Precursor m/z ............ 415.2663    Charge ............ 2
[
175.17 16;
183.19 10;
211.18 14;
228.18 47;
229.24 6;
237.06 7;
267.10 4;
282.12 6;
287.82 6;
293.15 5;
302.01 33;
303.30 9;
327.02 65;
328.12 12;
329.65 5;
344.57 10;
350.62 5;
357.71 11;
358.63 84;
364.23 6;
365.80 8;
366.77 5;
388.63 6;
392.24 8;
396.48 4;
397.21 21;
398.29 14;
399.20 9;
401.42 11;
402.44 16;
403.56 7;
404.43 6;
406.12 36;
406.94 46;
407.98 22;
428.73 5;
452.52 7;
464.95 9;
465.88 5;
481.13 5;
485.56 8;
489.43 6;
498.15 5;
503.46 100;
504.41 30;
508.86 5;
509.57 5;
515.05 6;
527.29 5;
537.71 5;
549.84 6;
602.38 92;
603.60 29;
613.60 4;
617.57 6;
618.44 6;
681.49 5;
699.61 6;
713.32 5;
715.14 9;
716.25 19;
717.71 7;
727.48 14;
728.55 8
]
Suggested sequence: LNVTVKR
Reliability: 99%
Other contenders: none
Formula: C36H68N12O10 | Share of listed intensity explained: 56% | Cleavages seen: 6 of 6 | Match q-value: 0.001 | Neutral mass: 828.518 Da | Residues whose order the peaks leave open: none
Labelled peaks:
175.17	y1 +R
303.30	y2 +K
402.44	y3 +V
503.46	y4 +T
602.38	y5 +V
302.01	y5++
716.25	y6 +N
358.63	y6++
228.18	b2 +LN
327.02	b3 +V
527.29	b5 +TV
211.18	b2-NH3
406.12	parent-H2O++
504.41	y4 13C

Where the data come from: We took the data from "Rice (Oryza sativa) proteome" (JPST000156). The sample is from Oryza sativa. Proteolysis was carried out with trypsin. The instrument was LTQ Orbitrap. MS2 resolution: low (0.5 m/z tolerance).